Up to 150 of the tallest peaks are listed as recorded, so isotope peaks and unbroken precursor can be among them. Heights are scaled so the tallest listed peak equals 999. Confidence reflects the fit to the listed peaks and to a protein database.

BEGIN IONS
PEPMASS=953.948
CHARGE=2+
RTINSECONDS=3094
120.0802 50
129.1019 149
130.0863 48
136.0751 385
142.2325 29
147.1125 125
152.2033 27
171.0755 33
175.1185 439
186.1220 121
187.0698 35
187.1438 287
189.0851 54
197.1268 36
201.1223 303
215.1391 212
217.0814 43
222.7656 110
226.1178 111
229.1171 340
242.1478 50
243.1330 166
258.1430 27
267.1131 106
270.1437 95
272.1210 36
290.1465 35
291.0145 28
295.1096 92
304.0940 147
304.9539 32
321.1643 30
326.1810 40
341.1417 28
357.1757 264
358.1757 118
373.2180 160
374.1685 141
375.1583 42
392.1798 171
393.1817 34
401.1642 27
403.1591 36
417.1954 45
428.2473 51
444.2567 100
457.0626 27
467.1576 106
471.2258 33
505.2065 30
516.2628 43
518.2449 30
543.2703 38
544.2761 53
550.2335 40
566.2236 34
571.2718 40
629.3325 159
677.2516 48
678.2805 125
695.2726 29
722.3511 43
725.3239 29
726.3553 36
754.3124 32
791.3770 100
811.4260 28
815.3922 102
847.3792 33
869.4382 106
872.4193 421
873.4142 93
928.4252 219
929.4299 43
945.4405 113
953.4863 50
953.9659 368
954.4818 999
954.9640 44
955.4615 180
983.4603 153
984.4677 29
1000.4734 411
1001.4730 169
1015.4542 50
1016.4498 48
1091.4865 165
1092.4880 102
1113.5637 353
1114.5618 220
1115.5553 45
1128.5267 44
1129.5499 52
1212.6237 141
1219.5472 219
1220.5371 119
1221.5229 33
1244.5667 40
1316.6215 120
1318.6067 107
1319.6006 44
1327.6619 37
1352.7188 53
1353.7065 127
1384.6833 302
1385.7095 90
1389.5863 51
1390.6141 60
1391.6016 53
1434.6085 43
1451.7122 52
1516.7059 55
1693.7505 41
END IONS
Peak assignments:
y(1) 175.1185
y(2) 290.1465
y(4) 550.2335
y(5) 678.2805
y(6) 791.3770
y(7) 928.4252
y(8) 1091.4865
y(9) 1219.5472
y(10) 1318.6067
b(2) 215.1391
b(5) 518.2449
b(2)-H2O 197.1268
b(6)-H2O 571.2718
a(2) 187.1438
precursor-NH3²⁺ 945.4405
int. LSTD 417.1954
Imm-Y 136.0751
y(7) iso1 929.4299
y(8) iso1 1092.4880
y(10) iso1 1319.6006
Candidate: TLSTDAVQYHLQMEDR
Confidence in the match: 99%
Could also be: none found
Modified residues: none; Calculated monoisotopic mass: 1905.8891 Da; Bond coverage: 11 of 15; Protein match: Fibronectin type-III domain-containing protein 3A (Fndc3a, Q8BX90); Species: Mus musculus; Stretches of unproven order: T1-L2, S3-D5, M13-E14
Probable co-eluting peptide: EVYMGNVIQGGEGQAPTR [z=2] - b(2) 229.1171, y(3) 373.2180, b(3) 392.1798, y(4) 444.2567, y(6) 629.3325, y(9) 872.4193, y(10) 1000.4734, y(11) 1113.5637, y(12) 1212.6237

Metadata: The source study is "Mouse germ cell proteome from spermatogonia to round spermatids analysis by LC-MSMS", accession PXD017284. organism=Mus musculus. Recorded for this sample: material: male germ cells; fraction: fraction 1. The protease here was trypsin. Acquired on Q Exactive HF with HCD.